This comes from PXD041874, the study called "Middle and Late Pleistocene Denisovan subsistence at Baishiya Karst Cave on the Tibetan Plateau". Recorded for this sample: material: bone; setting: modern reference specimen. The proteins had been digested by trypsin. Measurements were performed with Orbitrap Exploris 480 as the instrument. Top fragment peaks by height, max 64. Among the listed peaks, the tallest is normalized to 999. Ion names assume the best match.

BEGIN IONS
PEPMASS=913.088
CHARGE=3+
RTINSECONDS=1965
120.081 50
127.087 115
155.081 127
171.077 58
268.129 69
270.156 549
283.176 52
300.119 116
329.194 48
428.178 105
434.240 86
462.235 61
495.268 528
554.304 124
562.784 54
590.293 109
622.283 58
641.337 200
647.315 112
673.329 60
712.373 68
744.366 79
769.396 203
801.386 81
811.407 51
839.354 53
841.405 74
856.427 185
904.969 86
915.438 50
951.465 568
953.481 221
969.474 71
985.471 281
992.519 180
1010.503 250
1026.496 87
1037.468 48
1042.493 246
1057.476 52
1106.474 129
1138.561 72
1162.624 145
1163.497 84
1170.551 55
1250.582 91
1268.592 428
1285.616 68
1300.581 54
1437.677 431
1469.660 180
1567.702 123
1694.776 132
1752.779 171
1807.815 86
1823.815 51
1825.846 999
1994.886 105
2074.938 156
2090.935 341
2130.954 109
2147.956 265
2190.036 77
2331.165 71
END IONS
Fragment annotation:
120.081	F immonium
300.119	internal P[Oxidation]GE
329.194	y3
428.178	internal P[Oxidation]GEQ
434.240	a5
462.235	b5
554.304	y6
590.293	b6
641.337	y7
647.315	b7
712.373	y8
769.396	y9
856.427	y10
953.481	y11
1010.503	y12
1037.468	y23-NH3++
1138.561	y13
1250.582	y14-NH3
1300.581	b14
1437.677	y16
1694.776	y19
1807.815	y20
2090.935	y23
2147.956	y24
Sequence: GFSGLQGP[Oxidation]P[Oxidation]GP[Oxidation]P[Oxidation]GSP[Oxidation]GEQGPSGASGPAGPR, uncertain
Measured neutral mass: 2736.242 Da